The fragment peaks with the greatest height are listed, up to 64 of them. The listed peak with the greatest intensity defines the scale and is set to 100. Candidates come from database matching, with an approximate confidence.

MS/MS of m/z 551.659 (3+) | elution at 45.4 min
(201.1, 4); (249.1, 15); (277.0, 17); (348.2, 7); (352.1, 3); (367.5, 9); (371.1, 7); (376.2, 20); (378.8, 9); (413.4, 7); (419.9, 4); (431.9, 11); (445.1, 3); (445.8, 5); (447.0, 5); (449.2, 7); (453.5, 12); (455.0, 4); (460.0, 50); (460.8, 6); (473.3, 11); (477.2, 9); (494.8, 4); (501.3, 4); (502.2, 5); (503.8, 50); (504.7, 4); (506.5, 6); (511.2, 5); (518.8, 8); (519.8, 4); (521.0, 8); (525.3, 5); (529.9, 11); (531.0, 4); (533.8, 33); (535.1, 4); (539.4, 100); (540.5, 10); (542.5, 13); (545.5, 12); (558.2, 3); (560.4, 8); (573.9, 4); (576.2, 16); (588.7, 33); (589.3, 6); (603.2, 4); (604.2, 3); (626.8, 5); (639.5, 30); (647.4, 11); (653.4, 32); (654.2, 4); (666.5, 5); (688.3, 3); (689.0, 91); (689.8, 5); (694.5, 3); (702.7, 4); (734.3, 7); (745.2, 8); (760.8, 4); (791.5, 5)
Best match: YLAEVASGEK[TMT6plex]K[TMT6plex] [99%]
Matched intensity: 57%; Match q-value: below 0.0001; Protein match: 14-3-3 protein eta (YWHAH, Q04917); Location: 133-143; Taxon: Homo sapiens; Measured neutral mass: 1651.955 Da
Ion assignments: 249.1 is a_2+ | 277.0 is b_2+ | 348.2 is b_3+ | 367.5 is y_2++ or b_7++ | 376.2 is y_1+ | 431.9 is y_3++ | 477.2 is b_4+ | 503.8 is y_5++ | 539.4 is y_6++ | 576.2 is b_5+ | 588.7 is y_7++ | 639.5 is b_10++ | 647.4 is b_6+ | 653.4 is y_8++ | 689.0 is y_9++ | 734.3 is b_7+ | 791.5 is b_8+

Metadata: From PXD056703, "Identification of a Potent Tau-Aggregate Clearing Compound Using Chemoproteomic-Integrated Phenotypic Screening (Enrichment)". Sample species: Homo sapiens. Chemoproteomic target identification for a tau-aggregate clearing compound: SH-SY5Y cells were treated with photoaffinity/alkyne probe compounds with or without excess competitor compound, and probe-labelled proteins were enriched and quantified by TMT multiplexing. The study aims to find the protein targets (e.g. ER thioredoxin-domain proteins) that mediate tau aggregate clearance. Sample details: strain: SH-SY5Y; material: cell lysate; extract: streptavidin enrichment of probe-labelled proteins. Enzymatic digestion was performed using trypsin. The fragmentation method was CID, and the measurements were made on Orbitrap Fusion Lumos. Fragments were measured at unit resolution, so match them within 0.5 m/z.